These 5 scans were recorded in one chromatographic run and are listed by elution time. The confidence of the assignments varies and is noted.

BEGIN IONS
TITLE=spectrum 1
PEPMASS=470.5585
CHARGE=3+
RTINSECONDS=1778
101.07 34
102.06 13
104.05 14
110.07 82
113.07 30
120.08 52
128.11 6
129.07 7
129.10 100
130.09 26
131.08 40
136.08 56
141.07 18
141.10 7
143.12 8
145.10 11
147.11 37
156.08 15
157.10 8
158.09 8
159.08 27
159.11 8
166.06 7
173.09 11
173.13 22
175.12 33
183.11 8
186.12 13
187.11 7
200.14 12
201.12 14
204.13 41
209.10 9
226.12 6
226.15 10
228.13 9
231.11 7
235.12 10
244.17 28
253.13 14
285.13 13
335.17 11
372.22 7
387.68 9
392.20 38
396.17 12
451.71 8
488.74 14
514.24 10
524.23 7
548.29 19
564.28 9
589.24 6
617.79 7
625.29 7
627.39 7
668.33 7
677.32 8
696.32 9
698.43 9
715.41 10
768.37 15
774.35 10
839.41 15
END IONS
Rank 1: GTQFHAGYGVGMGK [near certain]
Formula: C62H92N18O18S
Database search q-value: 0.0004
Stretches of unproven order: G1-T2, Q3-F4, G7-Y8, G9-V10
What each peak is: y1+ 147.11 | y2+ 204.13 | y3+ 335.17 | y4+ 392.20 | y6+ 548.29 | y8+ 768.37 | y9+ 839.41 | y10++ 488.74 | b2+ 159.08 | y1-H2O+ 129.10 | y1-NH3+ 130.09 | y2-H2O+ 186.12 | y2-NH3+ 187.11 | y12-NH3++ 617.79 | b2-H2O+ 141.07 | a2+ 131.08 | int. AG 129.07 | int. GV 157.10 | int. HA 209.10 | int. FH 285.13 | int. TQFH 514.24 | Imm-Q 101.07 | Imm-M 104.05 | Imm-H 110.07 | Imm-F 120.08 | Imm-Y 136.08

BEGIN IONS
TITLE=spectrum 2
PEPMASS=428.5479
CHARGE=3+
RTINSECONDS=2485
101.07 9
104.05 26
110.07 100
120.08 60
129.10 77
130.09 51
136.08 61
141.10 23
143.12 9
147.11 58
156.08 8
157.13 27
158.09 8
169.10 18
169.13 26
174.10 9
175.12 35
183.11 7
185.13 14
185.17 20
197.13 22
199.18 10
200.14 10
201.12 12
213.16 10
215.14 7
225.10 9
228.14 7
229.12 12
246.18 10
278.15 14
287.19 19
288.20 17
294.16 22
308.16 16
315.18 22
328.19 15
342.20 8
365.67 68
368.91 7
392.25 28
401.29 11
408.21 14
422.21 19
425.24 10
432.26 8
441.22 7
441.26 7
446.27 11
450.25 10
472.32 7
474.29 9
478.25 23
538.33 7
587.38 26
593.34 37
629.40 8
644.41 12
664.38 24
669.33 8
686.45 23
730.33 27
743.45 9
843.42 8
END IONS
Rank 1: SLASAQGIDYMK [likely]
What each peak is: y1+ 147.11 | y2+ 278.15 | y5+ 669.33 | b2+ 201.12 | b9+ 843.42 | y1-H2O+ 129.10 | y1-NH3+ 130.09 | b2-H2O+ 183.11 | Imm-Q 101.07 | Imm-M 104.05 | Imm-Y 136.08

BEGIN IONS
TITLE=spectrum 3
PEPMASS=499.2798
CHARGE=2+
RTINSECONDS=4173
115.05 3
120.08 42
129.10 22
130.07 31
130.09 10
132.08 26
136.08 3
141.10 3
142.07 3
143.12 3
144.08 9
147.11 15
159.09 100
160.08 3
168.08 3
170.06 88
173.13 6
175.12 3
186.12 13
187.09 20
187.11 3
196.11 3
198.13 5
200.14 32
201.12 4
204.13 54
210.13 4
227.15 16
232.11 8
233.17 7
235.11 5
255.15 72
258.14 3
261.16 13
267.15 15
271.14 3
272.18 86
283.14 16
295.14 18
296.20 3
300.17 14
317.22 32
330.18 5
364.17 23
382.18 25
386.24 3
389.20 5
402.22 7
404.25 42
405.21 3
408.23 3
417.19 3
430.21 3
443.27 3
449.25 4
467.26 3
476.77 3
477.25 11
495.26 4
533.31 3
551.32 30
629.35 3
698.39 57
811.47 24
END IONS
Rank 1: WLPESLPR [toss-up]
What each peak is: y1+ 175.12 | y2+ 272.18 | y6+ 698.39 | y7+ 811.47 | b2+ 300.17 | y2-NH3+ 255.15 | Imm-W 159.09

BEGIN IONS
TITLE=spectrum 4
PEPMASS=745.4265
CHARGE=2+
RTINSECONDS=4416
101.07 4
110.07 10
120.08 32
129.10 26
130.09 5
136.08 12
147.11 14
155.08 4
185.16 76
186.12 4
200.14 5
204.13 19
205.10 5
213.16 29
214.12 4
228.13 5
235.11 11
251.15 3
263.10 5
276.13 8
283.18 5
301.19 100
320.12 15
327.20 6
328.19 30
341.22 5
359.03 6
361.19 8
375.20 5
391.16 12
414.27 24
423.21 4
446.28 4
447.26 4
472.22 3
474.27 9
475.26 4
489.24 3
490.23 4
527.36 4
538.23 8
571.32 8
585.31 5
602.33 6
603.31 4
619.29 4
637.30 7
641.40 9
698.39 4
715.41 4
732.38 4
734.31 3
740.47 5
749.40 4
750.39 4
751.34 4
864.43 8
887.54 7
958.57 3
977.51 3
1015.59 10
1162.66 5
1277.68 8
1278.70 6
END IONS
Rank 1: IVDFGAFVNILPGK [near certain]
Formula: C72H112N16O18
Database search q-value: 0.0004
Stretches of unproven order: I1-V2
What each peak is: y1+ 147.11 | y2+ 204.13 | y3+ 301.19 | y4+ 414.27 | y5+ 527.36 | y6+ 641.40 | y7+ 740.47 | y8+ 887.54 | y9+ 958.57 | y10+ 1015.59 | y11+ 1162.66 | y12+ 1277.68 | b2+ 213.16 | b3+ 328.19 | b6+ 603.31 | b7+ 750.39 | y1-H2O+ 129.10 | y1-NH3+ 130.09 | y2-H2O+ 186.12 | y3-H2O+ 283.18 | b6-H2O+ 585.31 | b7-H2O+ 732.38 | a2+ 185.16 | int. PG 155.08 | int. NI-CO 200.14 | int. FG 205.10 | int. VN 214.12 | int. NI 228.13 | int. DF-CO 235.11 | int. DF 263.10 | int. FGA 276.13 | int. DFG 320.12 | int. VNI 327.20 | int. NIL 341.22 | int. FVN 361.19 | int. GAFV 375.20 | int. DFGA 391.16 | int. FVNI 474.27 | Imm-F 120.08

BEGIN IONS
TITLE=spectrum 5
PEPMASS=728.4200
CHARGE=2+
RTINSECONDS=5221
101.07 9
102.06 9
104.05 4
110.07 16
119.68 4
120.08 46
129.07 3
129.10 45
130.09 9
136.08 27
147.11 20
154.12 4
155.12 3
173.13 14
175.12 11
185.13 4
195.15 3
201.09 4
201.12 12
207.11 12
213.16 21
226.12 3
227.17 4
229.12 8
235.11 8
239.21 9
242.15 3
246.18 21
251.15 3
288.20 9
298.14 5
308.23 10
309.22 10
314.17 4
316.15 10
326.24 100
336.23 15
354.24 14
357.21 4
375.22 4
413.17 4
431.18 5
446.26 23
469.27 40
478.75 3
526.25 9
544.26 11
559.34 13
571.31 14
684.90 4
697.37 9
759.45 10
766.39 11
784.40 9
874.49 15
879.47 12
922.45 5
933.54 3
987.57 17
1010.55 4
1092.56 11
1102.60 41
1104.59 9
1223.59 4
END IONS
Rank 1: EVAHLFSIIADLK [toss-up]
What each peak is: y1+ 147.11 | y3+ 375.22 | y4+ 446.26 | y5+ 559.34 | y7+ 759.45 | b2+ 229.12 | b6+ 697.37 | b7+ 784.40 | b9+ 1010.55 | y1-H2O+ 129.10 | y1-NH3+ 130.09 | y3-H2O+ 357.21 | b7-H2O+ 766.39 | b8-H2O+ 879.47 | a1+ 102.06 | a2+ 201.12 | Imm-H 110.07 | Imm-F 120.08

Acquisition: Proteolytic enzyme: trypsin. Acquisition: HCD on Q Exactive HF.